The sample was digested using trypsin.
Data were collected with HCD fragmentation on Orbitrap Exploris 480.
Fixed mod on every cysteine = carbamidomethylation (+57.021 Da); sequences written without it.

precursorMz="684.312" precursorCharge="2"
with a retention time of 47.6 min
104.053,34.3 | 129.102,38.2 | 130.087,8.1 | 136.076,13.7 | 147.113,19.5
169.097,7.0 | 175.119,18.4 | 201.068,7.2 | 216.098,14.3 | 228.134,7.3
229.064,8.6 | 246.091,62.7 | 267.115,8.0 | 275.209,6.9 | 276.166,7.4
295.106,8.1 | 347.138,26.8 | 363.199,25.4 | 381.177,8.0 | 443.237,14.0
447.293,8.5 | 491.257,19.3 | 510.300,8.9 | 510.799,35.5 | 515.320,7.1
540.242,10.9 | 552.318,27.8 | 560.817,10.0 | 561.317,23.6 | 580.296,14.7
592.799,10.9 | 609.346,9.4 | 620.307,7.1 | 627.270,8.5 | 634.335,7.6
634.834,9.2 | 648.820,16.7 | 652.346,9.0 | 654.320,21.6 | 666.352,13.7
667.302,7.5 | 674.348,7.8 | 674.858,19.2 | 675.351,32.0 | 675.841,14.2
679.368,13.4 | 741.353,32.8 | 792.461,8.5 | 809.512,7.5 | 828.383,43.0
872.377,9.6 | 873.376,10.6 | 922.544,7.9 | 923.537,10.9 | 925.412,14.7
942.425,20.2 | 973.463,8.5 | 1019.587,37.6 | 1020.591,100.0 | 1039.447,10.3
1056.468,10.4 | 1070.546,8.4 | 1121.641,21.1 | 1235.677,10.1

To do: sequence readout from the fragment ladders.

Given a precursor m/z of 684.312 and a charge of 2+, the neutral mass equals 1366.609 Da.

With water plus a proton (19.018) as the starting point, the y ladder from the C-terminus reads:
y1 175.119: +156.101 = R
y2 276.166: +101.047 = T
y3 363.199: +87.033 = S
y4 491.257: +128.058 = Q
y5 654.320: +163.063 = Y
y6 741.353: +87.033 = S
y7 828.383: +87.030 = S
y8 942.425: +114.042 = N
y9 1056.468: +114.043 = N
From: last y ion; to: whole peptide (MH+); difference: 311.15 = a stretch of undetermined residues

Series: b; read from: N-terminus; start: a proton (1.007):
b? 540.242: +539.235 = a stretch of undetermined residues
b? 627.270: +87.028 = S

So far the sequence reads <gap 311.15>NNSSYQSTR, with masses in place of the unread parts.

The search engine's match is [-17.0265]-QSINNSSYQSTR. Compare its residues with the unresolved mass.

Gap 311.15 -> [-17.0265]-QSI (311.148)
The peptide's calculated mass is 1366.611 Da.

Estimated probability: 99%
Fragment assignments:
- y1, 175.119
- y2, 276.166
- y3, 363.199
- y4, 491.257
- y5, 654.320
- y6, 741.353
- y7, 828.383
- y8, 942.425
- y9, 1056.468
- b5, 540.242
- b6, 627.270
- y9-NH3, 1039.447
- Y immonium, 136.076